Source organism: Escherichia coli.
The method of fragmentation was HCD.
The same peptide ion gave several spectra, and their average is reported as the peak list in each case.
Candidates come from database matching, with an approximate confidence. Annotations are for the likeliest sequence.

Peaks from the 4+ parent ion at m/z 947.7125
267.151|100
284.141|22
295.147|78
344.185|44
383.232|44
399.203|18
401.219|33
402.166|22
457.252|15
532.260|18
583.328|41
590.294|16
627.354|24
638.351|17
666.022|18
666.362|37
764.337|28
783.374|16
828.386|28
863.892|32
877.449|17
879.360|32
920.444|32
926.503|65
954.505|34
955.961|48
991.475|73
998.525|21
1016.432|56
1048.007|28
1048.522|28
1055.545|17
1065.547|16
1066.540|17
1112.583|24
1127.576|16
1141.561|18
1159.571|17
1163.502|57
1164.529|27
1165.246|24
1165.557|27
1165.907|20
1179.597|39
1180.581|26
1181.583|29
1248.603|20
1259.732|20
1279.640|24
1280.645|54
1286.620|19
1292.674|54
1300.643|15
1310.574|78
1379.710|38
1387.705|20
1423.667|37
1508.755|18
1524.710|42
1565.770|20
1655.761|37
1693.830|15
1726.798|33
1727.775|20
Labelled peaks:
a2: 267.151
b2: 295.147
y3: 401.219
int. SEGQ: 402.166
y4: 532.260
b10^2: 590.294
y6: 764.337
b14^2: 783.374
y13^2: 828.386
y14^2: 863.892
y7: 879.360
y15^2: 920.444
y16^2: 955.961
y17^2: 991.475
y8: 1016.432
y18^2: 1048.007
y18^2 M+1: 1048.522
y9: 1163.502
y31^3: 1165.246
b10: 1179.597
b10 M+1: 1180.581
b10 M+2: 1181.583
y22^2: 1248.603
b11: 1292.674
y10: 1310.574
b12: 1379.710
y11: 1423.667
b13: 1508.755
y12: 1524.710
b14: 1565.770
y13: 1655.761
b15: 1693.830
y14: 1726.798
y14 M+1: 1727.775
Plausible peptides:
- FFIN[+0.9840]GIRDNTISEGQIAALAMTIFFHDMTMPER 85%
- FFINGIRDN[+0.9840]TISEGQIAALAMTIFFHDMTMPER 10%
Molecular formula: C169H259N43O50S3
Backbone bonds with an ion: 21 of 32
Protein match: Thymidine phosphorylase (deoA, P07650)
Location: 24-56
Organism: Escherichia coli